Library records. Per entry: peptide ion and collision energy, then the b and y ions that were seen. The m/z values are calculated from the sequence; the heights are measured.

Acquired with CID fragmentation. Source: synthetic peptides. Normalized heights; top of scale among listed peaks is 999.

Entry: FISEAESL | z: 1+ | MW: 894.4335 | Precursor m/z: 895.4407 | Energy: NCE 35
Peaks
261.160[20] (b2)
348.192[130] (b3)
419.214[30] (y4)
477.234[140] (b4)
548.271[400] (b5)
635.288[390] (y6)
677.314[999] (b6)
748.372[20] (y7)
764.346[899] (b7)
END

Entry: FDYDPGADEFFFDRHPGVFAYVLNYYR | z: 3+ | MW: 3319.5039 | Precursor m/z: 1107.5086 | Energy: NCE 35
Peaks
541.193[67] (b4)
615.289[33] (y4)
728.373[67] (y5)
731.380[133] (y12²⁺)
827.441[67] (y6)
877.960[400] (y14²⁺)
881.331[33] (b8)
930.387[133] (b15²⁺)
935.473[67] (y15²⁺)
990.504[133] (y7)
1009.008[67] (y16²⁺)
1010.374[33] (b9)
1056.958[67] (b18²⁺)
1061.542[100] (y8)
1082.542[133] (y17²⁺)
1156.076[166] (y18²⁺)
1157.442[67] (b10)
1208.610[166] (y9)
1220.597[300] (y19²⁺)
1278.111[133] (y20²⁺)
1313.629[67] (y21²⁺)
1342.140[100] (y22²⁺)
1390.666[999] (y23²⁺)
1461.753[166] (y12)
1859.766[67] (b15)
END

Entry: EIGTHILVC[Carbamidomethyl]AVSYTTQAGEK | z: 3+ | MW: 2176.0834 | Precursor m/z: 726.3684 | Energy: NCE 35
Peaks
243.134[19] (b2)
276.155[37] (y2)
326.177[19] (b6²⁺)
333.177[130] (y3)
404.214[259] (y4)
449.219[55] (y8²⁺)
492.735[55] (y9²⁺)
512.268[55] (b9²⁺)
532.273[333] (y5)
538.262[130] (b5)
542.269[92] (y10²⁺)
547.787[647] (b10²⁺)
577.788[111] (y11²⁺)
597.321[740] (b11²⁺)
633.320[574] (y6)
640.837[407] (b12²⁺)
651.346[92] (b6)
657.803[130] (y12²⁺)
707.338[166] (y13²⁺)
734.368[500] (y7)
764.430[333] (b7)
772.893[537] (b14²⁺)
820.422[37] (y15²⁺)
823.416[111] (b15²⁺)
863.499[148] (b8)
887.446[351] (b16²⁺)
888.951[92] (y16²⁺)
897.431[574] (y8)
922.964[537] (b17²⁺)
939.475[19] (y17²⁺)
951.475[259] (b18²⁺)
967.986[370] (y18²⁺)
984.463[999] (y9)
1015.996[555] (b19²⁺)
1023.529[55] (b9)
1024.528[37] (y19²⁺)
1083.532[92] (y10)
1094.566[185] (b10)
1154.569[55] (y11)
1193.635[111] (b11)
1280.667[37] (b12)
END

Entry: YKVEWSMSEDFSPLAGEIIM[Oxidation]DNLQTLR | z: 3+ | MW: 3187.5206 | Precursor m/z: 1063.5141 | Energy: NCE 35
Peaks
389.251[260] (y3)
391.234[20] (b3)
397.198[20] (b6²⁺)
462.718[10] (b7²⁺)
503.753[30] (y8²⁺)
506.234[10] (b8²⁺)
517.309[350] (y4)
520.277[50] (b4)
560.295[110] (y9²⁺)
570.755[20] (b9²⁺)
616.837[60] (y10²⁺)
628.269[20] (b10²⁺)
630.393[170] (y5)
681.358[20] (y11²⁺)
701.803[20] (b11²⁺)
706.356[110] (b5)
709.869[50] (y12²⁺)
744.436[330] (y6)
745.319[170] (b12²⁺)
793.388[80] (b6)
801.930[40] (y14²⁺)
850.387[769] (b14²⁺)
859.463[609] (y7)
885.906[170] (b15²⁺)
893.972[160] (y16²⁺)
914.417[80] (b16²⁺)
924.428[180] (b7)
967.506[110] (y17²⁺)
978.938[320] (b17²⁺)
1006.499[959] (y8)
1011.460[90] (b8)
1025.020[80] (y18²⁺)
1035.480[689] (b18²⁺)
1089.541[60] (y19²⁺)
1092.022[110] (b19²⁺)
1119.583[999] (y9)
1133.057[100] (y20²⁺)
1140.503[130] (b9)
1165.540[230] (b20²⁺)
1198.577[90] (y21²⁺)
1223.053[220] (b21²⁺)
1232.667[410] (y10)
1242.093[80] (y22²⁺)
1255.530[160] (b10)
1280.075[100] (b22²⁺)
1335.133[60] (y23²⁺)
1336.617[480] (b23²⁺)
1361.709[130] (y11)
1399.654[60] (y24²⁺)
1400.646[599] (b24²⁺)
1402.598[360] (b11)
1418.731[460] (y12)
1449.188[30] (y25²⁺)
1451.170[160] (b25²⁺)
1489.768[549] (y13)
1507.712[290] (b26²⁺)
1513.236[30] (y26²⁺)
1586.683[20] (b13)
1602.852[30] (y14)
1699.767[110] (b14)
1770.804[120] (b15)
1786.937[10] (y16)
1827.826[20] (b16)
1956.868[50] (b17)
END

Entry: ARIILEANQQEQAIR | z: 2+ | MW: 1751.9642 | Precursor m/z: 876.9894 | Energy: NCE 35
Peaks
288.203[20] (y2)
341.230[40] (b3)
359.240[40] (y3)
454.314[100] (b4)
487.299[350] (y4)
505.293[30] (b9²⁺)
567.398[190] (b5)
569.322[40] (b10²⁺)
616.341[100] (y5)
633.844[40] (b11²⁺)
650.336[10] (y11²⁺)
696.440[629] (b6)
697.873[290] (b12²⁺)
733.392[100] (b13²⁺)
744.400[110] (y6)
767.477[150] (b7)
841.471[40] (y14²⁺)
881.520[100] (b8)
986.501[250] (y8)
1009.579[150] (b9)
1057.538[999] (y9)
1137.637[140] (b10)
1186.581[410] (y10)
1266.680[460] (b11)
1299.665[330] (y11)
1394.739[100] (b12)
1412.749[160] (y12)
1465.776[120] (b13)
1525.833[210] (y13)
1578.860[210] (b14)
END

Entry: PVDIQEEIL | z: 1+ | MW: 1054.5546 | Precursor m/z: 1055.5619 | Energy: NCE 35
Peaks
312.155[50] (b3)
425.239[60] (b4)
553.298[150] (b5)
631.330[30] (y5)
682.341[180] (b6)
811.383[679] (b7)
924.467[999] (b8)
END

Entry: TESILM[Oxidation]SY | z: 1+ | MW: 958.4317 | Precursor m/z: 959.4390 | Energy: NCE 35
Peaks
318.130[10] (b3)
416.149[300] (y3)
431.214[40] (b4)
529.233[460] (y4)
544.298[180] (b5)
642.317[280] (y5)
691.333[789] (b6)
729.349[430] (y6)
778.365[999] (b7)
END